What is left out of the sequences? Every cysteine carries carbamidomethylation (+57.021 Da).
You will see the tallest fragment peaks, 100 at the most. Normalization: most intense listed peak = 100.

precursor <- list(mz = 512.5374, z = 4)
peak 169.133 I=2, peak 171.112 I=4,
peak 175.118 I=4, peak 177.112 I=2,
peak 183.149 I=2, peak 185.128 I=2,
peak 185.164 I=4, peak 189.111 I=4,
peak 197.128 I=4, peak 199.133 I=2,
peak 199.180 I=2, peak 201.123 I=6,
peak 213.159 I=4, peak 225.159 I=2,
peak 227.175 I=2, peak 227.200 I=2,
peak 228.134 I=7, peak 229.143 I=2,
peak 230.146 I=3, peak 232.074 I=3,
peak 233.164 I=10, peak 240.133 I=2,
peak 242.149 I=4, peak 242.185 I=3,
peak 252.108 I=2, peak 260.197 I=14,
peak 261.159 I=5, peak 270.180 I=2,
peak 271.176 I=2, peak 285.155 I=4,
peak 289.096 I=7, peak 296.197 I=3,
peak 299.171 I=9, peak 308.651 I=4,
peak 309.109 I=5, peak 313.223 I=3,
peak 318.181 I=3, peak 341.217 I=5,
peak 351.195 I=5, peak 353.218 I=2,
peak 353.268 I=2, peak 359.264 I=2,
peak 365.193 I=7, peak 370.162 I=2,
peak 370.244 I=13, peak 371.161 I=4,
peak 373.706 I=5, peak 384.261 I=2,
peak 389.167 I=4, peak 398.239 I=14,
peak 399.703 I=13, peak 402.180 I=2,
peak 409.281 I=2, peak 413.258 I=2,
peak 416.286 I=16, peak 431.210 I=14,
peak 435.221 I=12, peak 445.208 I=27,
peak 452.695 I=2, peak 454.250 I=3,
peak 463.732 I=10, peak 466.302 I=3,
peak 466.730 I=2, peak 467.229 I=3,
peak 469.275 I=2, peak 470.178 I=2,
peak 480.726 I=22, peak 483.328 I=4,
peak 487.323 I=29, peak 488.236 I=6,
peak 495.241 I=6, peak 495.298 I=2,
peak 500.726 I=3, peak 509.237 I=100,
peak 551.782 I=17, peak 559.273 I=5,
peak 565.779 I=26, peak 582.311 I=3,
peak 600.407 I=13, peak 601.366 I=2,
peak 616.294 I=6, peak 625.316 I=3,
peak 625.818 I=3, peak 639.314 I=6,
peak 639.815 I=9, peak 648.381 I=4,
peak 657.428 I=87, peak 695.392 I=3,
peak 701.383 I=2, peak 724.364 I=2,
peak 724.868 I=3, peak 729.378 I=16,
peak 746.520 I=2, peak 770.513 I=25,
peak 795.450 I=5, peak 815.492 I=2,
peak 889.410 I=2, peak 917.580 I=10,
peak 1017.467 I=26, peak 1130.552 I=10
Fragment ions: y2 +IK 260.197; y3 +V 359.264; y4 +G 416.286; y5 +A 487.323; y6 +I 600.407; y7 +G 657.428; y8 +L 770.513; y9 +F 917.580; b2 +HN 252.108; b3 +H 389.167; b4 +V 488.236; b5 +A 559.273; b6 +G 616.294; b6²⁺ 308.651; b7 +L 729.378; b7²⁺ 365.193; b8 +C 889.410; b8²⁺ 445.208; b9²⁺ +A 480.726; b10 +G 1017.467; b10²⁺ 509.237; b11 +L 1130.552; b11²⁺ 565.779; b12²⁺ +F 639.314; b14²⁺ +LG 724.364; y2-H2O 242.185; b3-H2O 371.161; b10-NH3²⁺ 500.726; a7 701.383; internal-VA 171.112; internal-IA 185.128; internal-VI-CO 185.164; internal-VI 213.159; internal-VAG 228.134; internal-CA 232.074; internal-LF-CO 233.164; internal-AGL 242.149; internal-LF 261.159; internal-GVI 270.180; internal-CAG 289.096; internal-GIAG 299.171; internal-GLF 318.181; internal-VAGL 341.217; internal-AGLC 402.180; b12²⁺ iso1 639.815; b14²⁺ iso1 724.868
Interpretation: HNHVAGLCAGLFLGIAGVIK (99%)
Molecular formula: C93H151N27O23S; Explained intensity: 71%; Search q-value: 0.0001

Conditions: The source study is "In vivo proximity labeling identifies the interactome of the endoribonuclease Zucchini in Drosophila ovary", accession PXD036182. Organism of origin: Drosophila melanogaster. The sample: material: ovary; genotype: transgenic Zucchini-TurboID; treatment: bait: Zucchini-TurboID; extract: streptavidin-enriched biotinylated peptides. The peptides result from digestion with trypsin. Acquired on Orbitrap Eclipse with HCD.